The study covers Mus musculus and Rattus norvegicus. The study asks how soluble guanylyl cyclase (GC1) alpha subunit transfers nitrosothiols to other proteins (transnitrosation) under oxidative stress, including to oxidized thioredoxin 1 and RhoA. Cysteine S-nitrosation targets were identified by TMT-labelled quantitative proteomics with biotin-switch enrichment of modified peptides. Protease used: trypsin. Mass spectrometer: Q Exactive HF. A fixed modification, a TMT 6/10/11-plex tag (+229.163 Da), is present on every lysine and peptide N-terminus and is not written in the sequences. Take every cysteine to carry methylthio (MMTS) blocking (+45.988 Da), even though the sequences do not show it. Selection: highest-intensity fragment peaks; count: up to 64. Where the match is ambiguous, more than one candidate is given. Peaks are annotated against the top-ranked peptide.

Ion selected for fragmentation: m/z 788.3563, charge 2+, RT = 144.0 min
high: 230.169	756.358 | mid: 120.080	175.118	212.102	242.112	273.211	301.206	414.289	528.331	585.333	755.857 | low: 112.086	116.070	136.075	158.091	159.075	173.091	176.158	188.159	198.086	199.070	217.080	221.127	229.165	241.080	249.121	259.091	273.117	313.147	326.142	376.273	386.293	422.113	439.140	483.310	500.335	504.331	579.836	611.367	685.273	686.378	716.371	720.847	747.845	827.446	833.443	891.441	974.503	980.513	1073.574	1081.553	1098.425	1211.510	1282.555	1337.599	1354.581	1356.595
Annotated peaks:
  175.118 y_1 +R
  439.140 y_3 +CD
  685.273 y_5 +FV
  301.206 b_1 +A
  414.289 b_2 +L
  528.331 b_3 +N
  891.441 b_6 +M[Oxidation]SE
  158.091 y_1-17
  273.117 y_2-17
  422.113 y_3-17
  1098.425 y_9-64
  1211.510 y_10-64
  611.367 b_4-64
  827.446 b_6-64
  974.503 b_7-64
  1073.574 b_8-64
  1337.599 b_10-64
  273.211 a_1
  386.293 a_2
  500.335 a_3
  756.358 precursor-64^2+
  112.086 imm. R-17
  120.080 imm. F
  230.169 tag ion
Peptide matches:
  ALNM[Oxidation]SEFVCDR (confidence 99%)
PTMs: oxidation on M4
Chemical formula: C62[13C]4H107N16[15N]O21S3
Calculated monoisotopic mass: 1574.7094 Da
Intensity explained: 70%
Measured neutral mass: 1574.698 Da